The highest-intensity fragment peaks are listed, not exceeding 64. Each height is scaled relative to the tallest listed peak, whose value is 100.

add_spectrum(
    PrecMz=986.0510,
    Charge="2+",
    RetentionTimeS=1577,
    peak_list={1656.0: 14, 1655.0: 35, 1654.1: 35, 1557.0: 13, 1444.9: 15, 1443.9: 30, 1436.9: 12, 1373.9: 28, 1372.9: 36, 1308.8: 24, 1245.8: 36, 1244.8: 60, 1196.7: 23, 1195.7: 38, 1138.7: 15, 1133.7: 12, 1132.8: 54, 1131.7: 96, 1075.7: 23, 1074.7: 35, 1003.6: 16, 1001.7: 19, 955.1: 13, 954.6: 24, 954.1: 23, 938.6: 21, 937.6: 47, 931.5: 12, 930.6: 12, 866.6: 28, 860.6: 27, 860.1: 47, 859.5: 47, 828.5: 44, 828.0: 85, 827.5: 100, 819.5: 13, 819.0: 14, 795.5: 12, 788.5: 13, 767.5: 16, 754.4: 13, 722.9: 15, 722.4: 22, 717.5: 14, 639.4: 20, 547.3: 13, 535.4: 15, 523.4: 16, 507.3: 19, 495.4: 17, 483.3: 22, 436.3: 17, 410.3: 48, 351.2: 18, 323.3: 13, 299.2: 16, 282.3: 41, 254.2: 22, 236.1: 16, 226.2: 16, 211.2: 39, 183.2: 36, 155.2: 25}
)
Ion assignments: y5 547.3, y8 +VQR 930.6, y9 +A 1001.7, y10 +H 1138.7, y11 +G 1195.7, y12 +L 1308.8, y13 +Q 1436.9, y14(2+) +A 754.4, y16(2+) +PL 859.5, b2 +GP 155.2, b3 +V 254.2, b6 +PLA 535.4, b3-18 236.1, a3 226.2, a4 323.3, a5 436.3, a6 507.3, y3 or b4 351.2, y11+i 1196.7
Sequence: GPVPLAQLGHAVQRPVGM(ox)K
Confidence: probable
Mods: oxidation on M18
Monoisotopic mass: 1970.0884 Da
Intensity explained: 21%
Cleavages seen: 10 of 18
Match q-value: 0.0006

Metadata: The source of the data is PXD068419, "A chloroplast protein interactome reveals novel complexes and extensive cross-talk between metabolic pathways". Species: Chlamydomonas reinhardtii. Sample details: material: cells; genotype: expressing Venus-3xFLAG-tagged chloroplast protein; treatment: anti-FLAG affinity purification; medium: TP medium, air bubbling, 150 umol photons m-2 s-1 light; extract: FLAG pull-down eluate, in-gel tryptic digest. The protease used was trypsin. The measurements were made on Orbitrap Fusion Lumos. Fragment m/z values are accurate only to about 0.5.